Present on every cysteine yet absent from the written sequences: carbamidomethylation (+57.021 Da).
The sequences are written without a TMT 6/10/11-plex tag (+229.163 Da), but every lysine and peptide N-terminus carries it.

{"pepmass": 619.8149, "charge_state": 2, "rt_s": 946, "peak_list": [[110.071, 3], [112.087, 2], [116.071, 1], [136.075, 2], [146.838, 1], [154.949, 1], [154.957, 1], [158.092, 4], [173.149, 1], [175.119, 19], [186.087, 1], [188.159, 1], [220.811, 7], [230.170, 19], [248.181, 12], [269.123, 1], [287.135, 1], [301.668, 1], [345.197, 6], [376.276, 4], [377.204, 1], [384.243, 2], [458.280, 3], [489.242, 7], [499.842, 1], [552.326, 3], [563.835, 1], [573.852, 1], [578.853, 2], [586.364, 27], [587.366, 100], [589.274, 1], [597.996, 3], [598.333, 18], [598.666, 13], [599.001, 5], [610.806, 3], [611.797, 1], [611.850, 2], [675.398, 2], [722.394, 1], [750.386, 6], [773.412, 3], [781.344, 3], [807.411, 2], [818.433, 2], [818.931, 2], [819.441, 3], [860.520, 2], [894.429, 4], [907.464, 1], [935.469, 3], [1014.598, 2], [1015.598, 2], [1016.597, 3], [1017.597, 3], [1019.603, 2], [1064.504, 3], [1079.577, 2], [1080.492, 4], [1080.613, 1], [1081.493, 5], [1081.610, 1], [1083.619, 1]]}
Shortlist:
* DLYEGQER, 99%
PTMs: only the fixed ones
Intensity explained: 25%
Backbone bonds with an ion: 6 of 7
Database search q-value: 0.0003
Explained peaks: 175.119 (y1+); 489.242 (y4+); 781.344 (y6+); 894.429 (y7+); 345.197 (b1+); 458.280 (b2+); 750.386 (b4+); 807.411 (b5+); 935.469 (b6+); 1064.504 (b7+); 158.092 (y1-NH3+); 287.135 (y2-NH3+); 722.394 (a4+); 610.806 (prec-H2O++); 112.087 (Imm-R-NH3); 136.075 (Imm-Y); 230.170 (whole tag)

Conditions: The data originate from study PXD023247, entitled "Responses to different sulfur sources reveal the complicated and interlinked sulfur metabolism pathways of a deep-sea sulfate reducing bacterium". This one is from Oceanidesulfovibrio marinus. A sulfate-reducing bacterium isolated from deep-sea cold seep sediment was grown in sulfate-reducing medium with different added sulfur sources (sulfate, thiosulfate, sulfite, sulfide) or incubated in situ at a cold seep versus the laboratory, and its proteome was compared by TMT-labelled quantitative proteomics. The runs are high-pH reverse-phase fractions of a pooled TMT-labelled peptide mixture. Sample conditions: run type: fraction series; strain: CS1; material: cells. Proteins were proteolysed with trypsin. Acquired on Q Exactive Plus with HCD.